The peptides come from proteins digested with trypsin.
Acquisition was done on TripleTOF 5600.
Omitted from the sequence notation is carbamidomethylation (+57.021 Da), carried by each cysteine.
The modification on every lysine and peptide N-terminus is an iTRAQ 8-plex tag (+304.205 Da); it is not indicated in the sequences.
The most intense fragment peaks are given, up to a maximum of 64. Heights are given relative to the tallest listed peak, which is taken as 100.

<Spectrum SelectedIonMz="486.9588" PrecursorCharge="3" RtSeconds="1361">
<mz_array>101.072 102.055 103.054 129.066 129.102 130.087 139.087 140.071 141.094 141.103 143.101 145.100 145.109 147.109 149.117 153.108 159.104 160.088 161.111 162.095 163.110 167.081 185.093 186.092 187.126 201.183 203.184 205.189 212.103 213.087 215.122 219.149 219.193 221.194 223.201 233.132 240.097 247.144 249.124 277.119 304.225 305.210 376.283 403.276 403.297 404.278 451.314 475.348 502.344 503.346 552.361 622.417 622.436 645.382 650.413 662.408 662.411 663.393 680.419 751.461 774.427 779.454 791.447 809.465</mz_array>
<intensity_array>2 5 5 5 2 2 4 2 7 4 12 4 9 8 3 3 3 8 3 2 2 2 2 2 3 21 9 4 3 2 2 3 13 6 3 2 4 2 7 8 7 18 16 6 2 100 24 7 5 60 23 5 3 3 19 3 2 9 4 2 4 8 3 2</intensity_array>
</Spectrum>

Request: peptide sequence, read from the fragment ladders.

Neutral precursor mass: 1457.855 Da, from m/z 486.9588 at charge 3+.

Stepping through the y ions from the C-terminus, beginning from water plus a proton (19.018):
y1 451.314: +432.296 = K(+304.21)
y2 552.361: +101.047 = T
y3 680.419: +128.058 = Q
y4 809.465: +129.046 = E
Final y -> MH+: 649.40 = a stretch of undetermined residues

Series: b; read from: N-terminus; start: a proton (1.007):
b1 404.278: +403.271 = V with the terminal +304.21
b2 503.346: +99.068 = V
b3 650.413: +147.067 = F
b4 779.454: +129.041 = E
Gap between the last b ion and the whole peptide (MH+, less water): 661.40 = a stretch of undetermined residues

We match the spectrum to VVFEQTK, calculated mass 1457.870 Da.

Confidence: secure, 99%
Fragment annotation: y1 451.314 | y2 552.361 | y3 680.419 | y4 809.465 | b1 404.278 | b2 503.346 | b3 650.413 | b4 779.454 | y3-H2O 662.411 | y3-NH3 663.393 | y4-H2O 791.447 | a1 376.283 | a2 475.348 | a3 622.417 | a4 751.461 | int. VF-CO 219.149 | int. VF 247.144 | imm(E) 102.055 | tag ion 305.210